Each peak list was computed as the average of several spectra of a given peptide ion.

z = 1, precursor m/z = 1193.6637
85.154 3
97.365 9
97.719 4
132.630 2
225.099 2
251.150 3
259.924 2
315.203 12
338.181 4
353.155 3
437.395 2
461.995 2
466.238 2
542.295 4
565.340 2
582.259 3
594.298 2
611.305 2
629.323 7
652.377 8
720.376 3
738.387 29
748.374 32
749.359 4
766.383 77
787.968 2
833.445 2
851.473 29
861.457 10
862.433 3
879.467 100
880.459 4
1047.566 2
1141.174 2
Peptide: LATQQSHIPAK
Chance of being right: 99%
Lower-ranked matches: -
Modified residues: none
Monoisotopic mass: 1192.6564 Da
Explained intensity: 90%
Cleavages seen: 5 of 10
Protein: Integration host factor subunit beta (ihfB, P0A6Y1)
Position in protein: 10-20
Taxon: Escherichia coli
Annotated peaks:
315.20 y3+
565.34 y5+
652.38 y6+
542.30 b5+
629.32 b6+
766.38 b7+
879.47 b8+
1047.57 b10+
748.37 b7-H2O+
749.36 b7-NH3+
861.46 b8-H2O+
862.43 b8-NH3+
738.39 a7+
851.47 a8+
225.10 internal SH
251.15 internal HI
338.18 internal SHI
353.16 internal QSH
466.24 internal QSHI
880.46 b8+ isotope

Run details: Species sampled: Escherichia coli. Note that fragmentation was by HCD.